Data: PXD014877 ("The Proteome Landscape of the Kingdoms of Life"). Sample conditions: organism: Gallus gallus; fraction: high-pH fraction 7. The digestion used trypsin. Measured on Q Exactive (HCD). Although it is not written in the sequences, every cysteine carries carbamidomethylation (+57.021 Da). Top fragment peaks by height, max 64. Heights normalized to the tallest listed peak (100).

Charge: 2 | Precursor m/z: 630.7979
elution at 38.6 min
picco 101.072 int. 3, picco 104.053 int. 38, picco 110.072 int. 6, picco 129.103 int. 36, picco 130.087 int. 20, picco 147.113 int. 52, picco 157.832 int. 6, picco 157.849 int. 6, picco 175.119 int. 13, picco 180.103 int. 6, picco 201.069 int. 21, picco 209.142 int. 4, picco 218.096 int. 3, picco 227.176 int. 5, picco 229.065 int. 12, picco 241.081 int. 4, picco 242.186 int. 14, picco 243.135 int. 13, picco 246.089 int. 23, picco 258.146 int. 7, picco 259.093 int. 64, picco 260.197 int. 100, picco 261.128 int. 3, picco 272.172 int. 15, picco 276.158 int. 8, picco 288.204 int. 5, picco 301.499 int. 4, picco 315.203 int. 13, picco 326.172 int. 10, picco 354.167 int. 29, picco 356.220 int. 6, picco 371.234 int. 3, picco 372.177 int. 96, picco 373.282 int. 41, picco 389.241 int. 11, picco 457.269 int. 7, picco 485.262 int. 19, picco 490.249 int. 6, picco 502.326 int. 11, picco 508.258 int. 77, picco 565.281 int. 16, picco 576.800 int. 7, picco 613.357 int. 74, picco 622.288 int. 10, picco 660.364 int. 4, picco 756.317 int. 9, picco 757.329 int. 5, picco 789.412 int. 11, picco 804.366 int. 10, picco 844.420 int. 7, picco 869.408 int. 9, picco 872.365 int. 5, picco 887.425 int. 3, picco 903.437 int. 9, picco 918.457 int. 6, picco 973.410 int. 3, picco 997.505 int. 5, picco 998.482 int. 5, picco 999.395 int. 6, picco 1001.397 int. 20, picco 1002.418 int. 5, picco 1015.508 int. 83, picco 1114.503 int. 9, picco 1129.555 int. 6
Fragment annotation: y2 (260.197), y8 (1015.508), y8²⁺ (508.258), int. EE (259.093), y1 (147.113), imm. M (104.053), y1-H2O (129.103), b2 (246.089), y1-NH3 (130.087), b8 (1001.397), y9²⁺ (565.281), y2-H2O (242.186), int. EL (243.135), b2-NH3 (229.065), y3 (389.241), y6 (789.412), precursor-NH3²⁺ (622.288), int. PEERDE (756.317), b9 (1114.503), y9 (1129.555), y7 (918.457), b7 (872.365), y8-H2O (997.505), b6 (757.329), y8-NH3 (998.482), y5 (660.364), int. EE-H2O (241.081), y3-H2O (371.234), a2 (218.096), a8 (973.410)
Match: MNPEERDELK
P(correct): 0.99
Monoisotopic mass: 1259.5816 Da | Explained intensity: 58% | Bonds covered: 9 of 9 | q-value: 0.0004 | Precursor neutral mass: 1259.581 Da | Order taken from the database: none